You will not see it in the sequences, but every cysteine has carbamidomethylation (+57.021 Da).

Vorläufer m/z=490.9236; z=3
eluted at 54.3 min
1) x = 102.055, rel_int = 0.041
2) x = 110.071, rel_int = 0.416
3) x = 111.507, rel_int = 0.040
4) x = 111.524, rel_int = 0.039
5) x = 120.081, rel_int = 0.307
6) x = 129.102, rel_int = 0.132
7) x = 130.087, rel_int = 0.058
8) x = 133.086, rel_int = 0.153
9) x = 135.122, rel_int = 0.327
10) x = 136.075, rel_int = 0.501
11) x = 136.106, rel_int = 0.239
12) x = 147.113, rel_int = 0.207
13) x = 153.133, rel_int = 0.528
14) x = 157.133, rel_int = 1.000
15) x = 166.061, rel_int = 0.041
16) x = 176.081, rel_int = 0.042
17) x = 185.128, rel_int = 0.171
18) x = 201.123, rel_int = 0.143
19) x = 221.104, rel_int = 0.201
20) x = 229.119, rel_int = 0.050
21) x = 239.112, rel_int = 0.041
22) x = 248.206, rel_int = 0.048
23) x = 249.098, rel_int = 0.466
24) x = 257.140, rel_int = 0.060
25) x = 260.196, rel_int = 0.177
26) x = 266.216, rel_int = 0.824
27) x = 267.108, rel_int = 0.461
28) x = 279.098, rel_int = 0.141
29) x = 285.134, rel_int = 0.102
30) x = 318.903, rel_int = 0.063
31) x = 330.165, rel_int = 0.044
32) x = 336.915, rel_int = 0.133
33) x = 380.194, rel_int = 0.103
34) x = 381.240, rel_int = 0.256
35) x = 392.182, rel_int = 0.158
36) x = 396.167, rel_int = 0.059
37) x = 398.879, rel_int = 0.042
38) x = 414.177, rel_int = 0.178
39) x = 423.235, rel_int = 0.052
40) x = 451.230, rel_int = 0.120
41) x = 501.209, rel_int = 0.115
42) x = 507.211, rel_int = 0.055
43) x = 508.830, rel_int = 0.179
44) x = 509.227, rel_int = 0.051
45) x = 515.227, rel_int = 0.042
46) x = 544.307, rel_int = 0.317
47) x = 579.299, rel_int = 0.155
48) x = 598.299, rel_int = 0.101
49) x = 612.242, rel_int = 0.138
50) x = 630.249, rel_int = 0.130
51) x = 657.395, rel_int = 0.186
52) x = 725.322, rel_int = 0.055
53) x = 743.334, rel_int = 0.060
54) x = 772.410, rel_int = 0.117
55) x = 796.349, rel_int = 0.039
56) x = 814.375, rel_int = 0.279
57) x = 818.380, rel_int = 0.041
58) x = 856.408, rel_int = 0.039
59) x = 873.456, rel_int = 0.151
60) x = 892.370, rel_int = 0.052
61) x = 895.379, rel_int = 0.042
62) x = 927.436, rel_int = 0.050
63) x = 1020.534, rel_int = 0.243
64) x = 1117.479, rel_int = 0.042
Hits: {"ALEHFTDLYDIK[+6.0201]": "very high"}
Cleavages seen: 10 of 11
Precursor neutral mass: 1469.749 Da
Order taken from the database: A1-L2
Explained peaks:
1) x = 102.055, rel_int = 0.041, assignment = E immonium
2) x = 110.071, rel_int = 0.416, assignment = H immonium
3) x = 111.507, rel_int = 0.040, assignment = unknown
4) x = 111.524, rel_int = 0.039, assignment = unknown
5) x = 120.081, rel_int = 0.307, assignment = F immonium
6) x = 129.102, rel_int = 0.132, assignment = unknown
7) x = 130.087, rel_int = 0.058, assignment = unknown
8) x = 133.086, rel_int = 0.153, assignment = unknown
9) x = 135.122, rel_int = 0.327, assignment = y1-H2O
10) x = 136.075, rel_int = 0.501, assignment = Y immonium
11) x = 136.106, rel_int = 0.239, assignment = y1-NH3
12) x = 147.113, rel_int = 0.207, assignment = unknown
13) x = 153.133, rel_int = 0.528, assignment = y1
14) x = 157.133, rel_int = 1.000, assignment = a2
15) x = 166.061, rel_int = 0.041, assignment = unknown
16) x = 176.081, rel_int = 0.042, assignment = unknown
17) x = 185.128, rel_int = 0.171, assignment = b2
18) x = 201.123, rel_int = 0.143, assignment = internal DL-CO
19) x = 221.104, rel_int = 0.201, assignment = unknown
20) x = 229.119, rel_int = 0.050, assignment = internal DL
21) x = 239.112, rel_int = 0.041, assignment = internal EH-CO
22) x = 248.206, rel_int = 0.048, assignment = y2-H2O
23) x = 249.098, rel_int = 0.466, assignment = internal EH-H2O
24) x = 257.140, rel_int = 0.060, assignment = internal HF-CO
25) x = 260.196, rel_int = 0.177, assignment = unknown
26) x = 266.216, rel_int = 0.824, assignment = y2
27) x = 267.108, rel_int = 0.461, assignment = internal EH
28) x = 279.098, rel_int = 0.141, assignment = internal YD
29) x = 285.134, rel_int = 0.102, assignment = internal HF
30) x = 318.903, rel_int = 0.063, assignment = unknown
31) x = 330.165, rel_int = 0.044, assignment = internal TDL
32) x = 336.915, rel_int = 0.133, assignment = unknown
33) x = 380.194, rel_int = 0.103, assignment = internal LEH
34) x = 381.240, rel_int = 0.256, assignment = y3
35) x = 392.182, rel_int = 0.158, assignment = internal DLY
36) x = 396.167, rel_int = 0.059, assignment = internal EHF-H2O
37) x = 398.879, rel_int = 0.042, assignment = unknown
38) x = 414.177, rel_int = 0.178, assignment = internal EHF
39) x = 423.235, rel_int = 0.052, assignment = a4
40) x = 451.230, rel_int = 0.120, assignment = b4
41) x = 501.209, rel_int = 0.115, assignment = internal HFTD
42) x = 507.211, rel_int = 0.055, assignment = internal DLYD
43) x = 508.830, rel_int = 0.179, assignment = unknown
44) x = 509.227, rel_int = 0.051, assignment = unknown
45) x = 515.227, rel_int = 0.042, assignment = internal EHFT
46) x = 544.307, rel_int = 0.317, assignment = y4
47) x = 579.299, rel_int = 0.155, assignment = y9^2
48) x = 598.299, rel_int = 0.101, assignment = b5
49) x = 612.242, rel_int = 0.138, assignment = unknown
50) x = 630.249, rel_int = 0.130, assignment = unknown
51) x = 657.395, rel_int = 0.186, assignment = y5
52) x = 725.322, rel_int = 0.055, assignment = unknown
53) x = 743.334, rel_int = 0.060, assignment = unknown
54) x = 772.410, rel_int = 0.117, assignment = y6
55) x = 796.349, rel_int = 0.039, assignment = unknown
56) x = 814.375, rel_int = 0.279, assignment = b7
57) x = 818.380, rel_int = 0.041, assignment = unknown
58) x = 856.408, rel_int = 0.039, assignment = unknown
59) x = 873.456, rel_int = 0.151, assignment = unknown
60) x = 892.370, rel_int = 0.052, assignment = unknown
61) x = 895.379, rel_int = 0.042, assignment = unknown
62) x = 927.436, rel_int = 0.050, assignment = unknown
63) x = 1020.534, rel_int = 0.243, assignment = y8
64) x = 1117.479, rel_int = 0.042, assignment = unknown

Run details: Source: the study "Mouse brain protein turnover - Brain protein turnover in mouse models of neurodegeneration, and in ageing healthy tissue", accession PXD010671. This one is from Mus musculus. Sample conditions: medium: heavy lysine (13C6-lysine) diet. Digested with trypsin. Which instrument and fragmentation? Q Exactive and HCD.